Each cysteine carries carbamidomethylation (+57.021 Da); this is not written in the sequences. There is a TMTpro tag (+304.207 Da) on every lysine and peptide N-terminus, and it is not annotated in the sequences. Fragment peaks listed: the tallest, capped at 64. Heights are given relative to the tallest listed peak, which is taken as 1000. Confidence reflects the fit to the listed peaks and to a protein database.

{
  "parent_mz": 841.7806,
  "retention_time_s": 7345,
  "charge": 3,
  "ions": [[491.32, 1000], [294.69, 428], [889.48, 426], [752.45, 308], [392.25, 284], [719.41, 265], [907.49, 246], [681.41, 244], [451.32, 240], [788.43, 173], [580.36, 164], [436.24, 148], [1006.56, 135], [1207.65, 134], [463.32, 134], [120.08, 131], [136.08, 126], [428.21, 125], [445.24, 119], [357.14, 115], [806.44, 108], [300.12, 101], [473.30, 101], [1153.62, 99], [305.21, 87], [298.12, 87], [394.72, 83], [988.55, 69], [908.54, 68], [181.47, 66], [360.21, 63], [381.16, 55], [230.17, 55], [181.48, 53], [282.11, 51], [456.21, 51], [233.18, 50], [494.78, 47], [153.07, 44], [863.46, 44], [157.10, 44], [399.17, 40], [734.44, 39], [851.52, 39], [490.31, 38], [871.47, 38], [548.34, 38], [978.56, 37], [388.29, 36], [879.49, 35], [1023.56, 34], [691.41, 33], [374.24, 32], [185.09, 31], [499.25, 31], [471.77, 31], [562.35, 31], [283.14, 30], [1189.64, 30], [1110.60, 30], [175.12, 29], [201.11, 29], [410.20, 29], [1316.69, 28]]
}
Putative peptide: SVPMSTVFYPSDGVATEK, near certain, 99%
Formula: C101[13C]14H181N21[15N]4O35S
Monoisotopic mass: 2522.3224 Da
Share of listed intensity explained: 74%
Cleavages seen: 16 of 17
Protein: Transketolase (Tkt, P40142)
Residues: 439-456
Observed mass: 2522.320 Da
Ions assigned:
ion	m/z
Imm-F	120.08
Imm-Y	136.08
int. GV	157.10
int. PS	185.09
int. PSD-H2O	282.11
int. PSD	300.12
tag ion	305.21
int. PSDG	357.14
b_1	392.25
y_1	451.32
int. PSDGV	456.21
a_2	463.32
b_2-H2O	473.30
b_2	491.32
y_2-H2O	562.35
y_2	580.36
y_3	681.41
a_4	691.41
b_4	719.41
y_4-H2O	734.44
y_4	752.45
b_5-H2O	788.43
b_5	806.44
y_5	851.52
a_6	879.49
b_6-H2O	889.48
b_6	907.49
y_6	908.54
a_7	978.56
b_7-H2O	988.55
b_7	1006.56
y_7	1023.56
y_8	1110.60
b_8	1153.62
y_9-H2O	1189.64
y_9	1207.65
b_9	1316.69

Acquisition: The study's record names Homo sapiens and Mus musculus. Conditions of this sample: run type: fraction series; material: hippocampus; tmt channels: wild type and Crbn knockout mice (4 each); fraction: 14. Proteolysis: trypsin. Run on Orbitrap Eclipse, fragmented with HCD.